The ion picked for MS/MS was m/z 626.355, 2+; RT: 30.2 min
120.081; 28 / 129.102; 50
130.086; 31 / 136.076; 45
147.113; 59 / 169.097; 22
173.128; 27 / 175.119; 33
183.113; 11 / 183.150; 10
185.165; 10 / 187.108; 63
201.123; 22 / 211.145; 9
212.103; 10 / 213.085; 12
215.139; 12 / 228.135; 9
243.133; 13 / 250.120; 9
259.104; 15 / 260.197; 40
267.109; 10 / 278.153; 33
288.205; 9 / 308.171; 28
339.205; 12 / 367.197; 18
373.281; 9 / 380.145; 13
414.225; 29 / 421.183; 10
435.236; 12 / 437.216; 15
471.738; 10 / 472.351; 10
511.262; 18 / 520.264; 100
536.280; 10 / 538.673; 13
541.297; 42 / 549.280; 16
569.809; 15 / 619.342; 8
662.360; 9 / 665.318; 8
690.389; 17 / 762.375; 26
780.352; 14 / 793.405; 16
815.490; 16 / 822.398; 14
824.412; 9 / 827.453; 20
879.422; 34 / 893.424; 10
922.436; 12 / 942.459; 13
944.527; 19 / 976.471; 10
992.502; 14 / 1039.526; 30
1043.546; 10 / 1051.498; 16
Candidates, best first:
* LGHEVEDVIIK (prob. 99%)
PTMs: none | Theoretical neutral mass: 1250.6871 Da | Intensity explained: 32% | Backbone bonds with an ion: 10 of 10 | Taxon: Homo sapiens | Neutral mass: 1250.695 Da | Termini: one end was not made by the enzyme | Order not fixed by the main ion series: none
Matched peaks: 129.102: y1-H2O, 130.086: y1-NH3, 147.113: y1, 260.197: y2, 308.171: b3, 373.281: y3, 437.216: b4, 472.351: y4, 536.280: b5, 541.297: y9(2+), 569.809: y10(2+), 665.318: b6, 780.352: b7, 815.490: y7, 879.422: b8, 944.527: y8, 992.502: b9

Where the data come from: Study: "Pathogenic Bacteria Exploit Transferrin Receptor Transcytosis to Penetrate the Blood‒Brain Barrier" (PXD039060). Species: Homo sapiens. Recorded for this sample: strain: HBMEC (human brain microvascular endothelial cells). Cleaved with trypsin. The instrument in this experiment was Q Exactive HF; ions were fragmented by HCD.